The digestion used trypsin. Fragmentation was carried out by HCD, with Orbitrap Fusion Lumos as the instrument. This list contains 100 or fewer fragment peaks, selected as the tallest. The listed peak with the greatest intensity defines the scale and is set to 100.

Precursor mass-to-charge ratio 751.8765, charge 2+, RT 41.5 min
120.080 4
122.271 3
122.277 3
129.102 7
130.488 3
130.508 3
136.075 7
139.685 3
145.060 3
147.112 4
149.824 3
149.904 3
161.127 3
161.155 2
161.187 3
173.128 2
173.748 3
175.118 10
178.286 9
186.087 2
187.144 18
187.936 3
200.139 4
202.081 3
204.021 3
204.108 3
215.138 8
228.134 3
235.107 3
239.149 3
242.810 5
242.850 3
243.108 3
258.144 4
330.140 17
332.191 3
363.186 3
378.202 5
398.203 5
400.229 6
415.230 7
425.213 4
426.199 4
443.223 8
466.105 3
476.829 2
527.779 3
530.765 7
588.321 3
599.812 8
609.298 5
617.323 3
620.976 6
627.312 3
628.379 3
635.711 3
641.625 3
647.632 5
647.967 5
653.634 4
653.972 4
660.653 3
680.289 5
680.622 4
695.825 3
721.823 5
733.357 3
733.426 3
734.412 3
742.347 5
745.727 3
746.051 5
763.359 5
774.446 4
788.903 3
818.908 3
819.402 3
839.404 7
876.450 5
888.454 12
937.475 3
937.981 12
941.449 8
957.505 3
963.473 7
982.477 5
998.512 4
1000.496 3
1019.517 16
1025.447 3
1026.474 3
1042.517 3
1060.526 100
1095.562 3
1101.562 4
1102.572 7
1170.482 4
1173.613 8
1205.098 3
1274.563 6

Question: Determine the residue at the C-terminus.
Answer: It is arginine (R).

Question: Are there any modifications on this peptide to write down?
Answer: None to report.

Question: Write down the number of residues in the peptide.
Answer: The peptide has 14 residues.

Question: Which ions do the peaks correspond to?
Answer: 175.118 (y1); 763.359 (y6); 876.450 (y7); 963.473 (y8); 1060.526 (y9); 530.765 (y9 2+); 1173.613 (y10); 145.060 (b2); 202.081 (b3); 330.140 (b4); 443.223 (b5); 627.312 (b7); 1042.517 (y9-H2O); 425.213 (b5-H2O); 426.199 (b5-NH3); 609.298 (b7-H2O); 415.230 (a5); 243.108 (int GGQ)

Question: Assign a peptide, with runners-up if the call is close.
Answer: SGGQLPSLQEETTR (prob. 99%)

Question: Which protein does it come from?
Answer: Protein FAM171A1 (FAM171A1, Q5VUB5), residues 824 to 837.

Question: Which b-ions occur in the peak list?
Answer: b2, b3, b4, b5 and b7.

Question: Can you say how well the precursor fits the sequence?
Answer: The error is +0.8 ppm, given a calculated m/z of 751.8759.

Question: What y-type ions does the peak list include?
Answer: y1, y6, y7, y8, y9 and y10.